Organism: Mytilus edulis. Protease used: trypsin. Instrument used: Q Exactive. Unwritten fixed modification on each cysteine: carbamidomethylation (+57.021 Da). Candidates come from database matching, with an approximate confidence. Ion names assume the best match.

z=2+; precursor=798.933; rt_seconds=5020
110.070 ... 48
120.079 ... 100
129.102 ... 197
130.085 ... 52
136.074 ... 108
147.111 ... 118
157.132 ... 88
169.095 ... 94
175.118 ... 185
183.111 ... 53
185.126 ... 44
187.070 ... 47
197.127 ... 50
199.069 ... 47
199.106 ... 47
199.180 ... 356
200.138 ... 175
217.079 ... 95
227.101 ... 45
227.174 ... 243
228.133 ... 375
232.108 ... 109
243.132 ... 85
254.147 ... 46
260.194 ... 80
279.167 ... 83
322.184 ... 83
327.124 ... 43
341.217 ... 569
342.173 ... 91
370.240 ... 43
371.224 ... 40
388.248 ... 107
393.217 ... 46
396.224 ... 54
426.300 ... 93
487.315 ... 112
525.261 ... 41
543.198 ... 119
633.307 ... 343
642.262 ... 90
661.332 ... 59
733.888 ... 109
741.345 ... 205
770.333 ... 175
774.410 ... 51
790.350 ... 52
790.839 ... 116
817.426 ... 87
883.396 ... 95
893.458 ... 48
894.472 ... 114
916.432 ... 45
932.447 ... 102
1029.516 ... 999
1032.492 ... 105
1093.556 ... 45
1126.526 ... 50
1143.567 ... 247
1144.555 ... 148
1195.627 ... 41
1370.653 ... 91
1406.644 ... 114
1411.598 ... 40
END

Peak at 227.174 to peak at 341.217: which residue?
Difference 114.043, in line with asparagine (N) (residue mass 114.043).

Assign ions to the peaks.
147.111,y1 +K
260.194,y2 +I
388.248,y3 +Q
487.315,y4 +V
817.426,y7 +NSE
932.447,y8 +D
1029.516,y9 +P
1143.567,y10 +N
227.174,b2 +LI
341.217,b3 +N
894.472,b8
129.102,y1-H2O
130.085,y1-NH3
370.240,y3-H2O
371.224,y3-NH3
1126.526,y10-NH3
733.888,y13-NH3 2+
199.180,a2
199.069,int SE-H2O
200.138,int IN-CO
217.079,int SE
228.133,int IN
342.173,int NLN
543.198,int PDNSE

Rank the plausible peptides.
LINLNPDNSEVQIK
Chance of being right: 99%